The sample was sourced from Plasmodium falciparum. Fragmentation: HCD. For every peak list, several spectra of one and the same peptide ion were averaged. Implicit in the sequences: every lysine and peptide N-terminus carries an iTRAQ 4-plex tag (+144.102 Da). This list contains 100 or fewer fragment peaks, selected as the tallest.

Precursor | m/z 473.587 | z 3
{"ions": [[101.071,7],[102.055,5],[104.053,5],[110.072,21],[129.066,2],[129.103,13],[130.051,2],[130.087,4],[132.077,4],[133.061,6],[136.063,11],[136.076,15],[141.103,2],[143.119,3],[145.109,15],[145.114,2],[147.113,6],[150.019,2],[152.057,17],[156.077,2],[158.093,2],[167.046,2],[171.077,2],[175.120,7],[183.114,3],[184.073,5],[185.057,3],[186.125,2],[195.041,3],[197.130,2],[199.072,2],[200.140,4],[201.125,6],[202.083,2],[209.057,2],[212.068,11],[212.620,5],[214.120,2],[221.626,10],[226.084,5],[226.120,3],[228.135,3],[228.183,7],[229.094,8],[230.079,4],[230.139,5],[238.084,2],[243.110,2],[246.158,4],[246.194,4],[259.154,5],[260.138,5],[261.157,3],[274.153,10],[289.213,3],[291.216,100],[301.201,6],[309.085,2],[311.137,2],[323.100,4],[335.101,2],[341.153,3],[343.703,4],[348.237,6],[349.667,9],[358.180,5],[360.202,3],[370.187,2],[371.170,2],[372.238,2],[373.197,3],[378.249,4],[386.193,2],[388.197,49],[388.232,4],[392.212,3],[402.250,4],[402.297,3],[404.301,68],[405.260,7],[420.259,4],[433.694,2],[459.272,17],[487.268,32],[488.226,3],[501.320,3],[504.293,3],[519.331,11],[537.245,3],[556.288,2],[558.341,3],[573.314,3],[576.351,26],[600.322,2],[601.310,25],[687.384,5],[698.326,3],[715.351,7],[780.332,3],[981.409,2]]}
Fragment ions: {"y1": 291.216, "y2": 404.301, "y3": 519.331, "y4": 576.351, "y9 2+": 573.314, "b1": 274.153, "b2": 388.197, "b3": 487.268, "b4": 601.310, "b5": 715.351, "y3-H2O": 501.320, "y4-H2O": 558.341, "y5-NH3": 687.384, "y5-H2O 2+": 343.703, "b2-H2O": 370.187, "b2-NH3": 371.170, "b5-NH3": 698.326, "a1": 246.158, "a2": 360.202, "a3": 459.272, "int(NV-CO)": 186.125, "int(NV)": 214.120, "int(NN)": 229.094, "int(NQ)": 243.110, "immonium Q": 101.071, "immonium E": 102.055, "intact tag": 145.109}
Peptide candidates:
- ENVNNQGDIK (confidence 99%)
Calculated mass: 1417.7405 Da
Matched intensity: 56%
Bonds covered: 9 of 9